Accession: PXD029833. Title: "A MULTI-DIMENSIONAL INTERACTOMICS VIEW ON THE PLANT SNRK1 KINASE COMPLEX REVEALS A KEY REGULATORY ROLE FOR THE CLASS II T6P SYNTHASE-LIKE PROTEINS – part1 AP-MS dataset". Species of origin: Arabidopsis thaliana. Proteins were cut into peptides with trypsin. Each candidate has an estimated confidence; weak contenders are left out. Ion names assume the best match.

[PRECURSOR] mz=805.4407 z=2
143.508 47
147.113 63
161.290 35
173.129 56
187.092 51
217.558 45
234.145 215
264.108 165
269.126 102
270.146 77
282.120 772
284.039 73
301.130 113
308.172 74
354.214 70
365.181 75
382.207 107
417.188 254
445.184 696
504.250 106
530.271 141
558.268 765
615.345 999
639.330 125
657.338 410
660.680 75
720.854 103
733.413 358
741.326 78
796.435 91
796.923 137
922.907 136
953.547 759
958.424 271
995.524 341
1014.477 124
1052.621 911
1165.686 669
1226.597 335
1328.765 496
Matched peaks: 147.113: y1 | 234.145: y2 | 615.345: y6 | 953.547: y9 | 1052.621: y10 | 1165.686: y11 | 1328.765: y12 | 733.413: y13++ | 282.120: b3 | 445.184: b4 | 558.268: b5 | 657.338: b6 | 995.524: b9 | 639.330: b12++ | 264.108: b3-H2O | 417.188: a4 | 530.271: a5 | 796.435: precursor-H2O++ | 796.923: precursor-NH3++ | 301.130: internal-HY | 354.214: internal-KPQ | 382.207: internal-PQGV
Ranked matches:
- SGHYIVE[-18.0106]VKPQGVSK (0.85)
Precursor mass error: +2.8 ppm; Matched intensity: 82%; Backbone bonds with an ion: 9 of 14; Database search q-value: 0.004; From protein: Probable alpha,alpha-trehalose-phosphate synthase [UDP-forming] 7 (TPS7, Q9LMI0); Location: 738-752; Neutral mass: 1608.867 Da; Order not shown by the fragments: S1-G2, E7-K9, P10-G12